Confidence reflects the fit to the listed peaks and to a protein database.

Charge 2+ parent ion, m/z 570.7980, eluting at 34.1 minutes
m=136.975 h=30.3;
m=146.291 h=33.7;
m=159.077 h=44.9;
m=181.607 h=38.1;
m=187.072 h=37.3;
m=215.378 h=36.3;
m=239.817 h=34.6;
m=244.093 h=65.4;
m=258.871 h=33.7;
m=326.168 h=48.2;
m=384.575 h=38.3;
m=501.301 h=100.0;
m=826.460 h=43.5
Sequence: GGEAPLDPASVK, 90%
Mods: none; Monoisotopic mass: 1139.5823 Da; Intensity explained: 44%; Bonds covered: 3 of 11; Protein: D-lactate dehydratase (KXV57_008370, A0A229XXB6); Protein positions: 49-60; Protein's organism: Aspergillus fumigatus
Explained peaks: 501.301 y5; 826.460 y8; 244.093 b3; 326.168 int. PLD

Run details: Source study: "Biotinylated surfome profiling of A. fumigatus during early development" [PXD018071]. The sample was sourced from Aspergillus fumigatus CEA10. The sample: strain: CEA10; extract: SDS buffer extract. Proteins were cut into peptides with trypsin. Analysis was carried out on Q Exactive HF.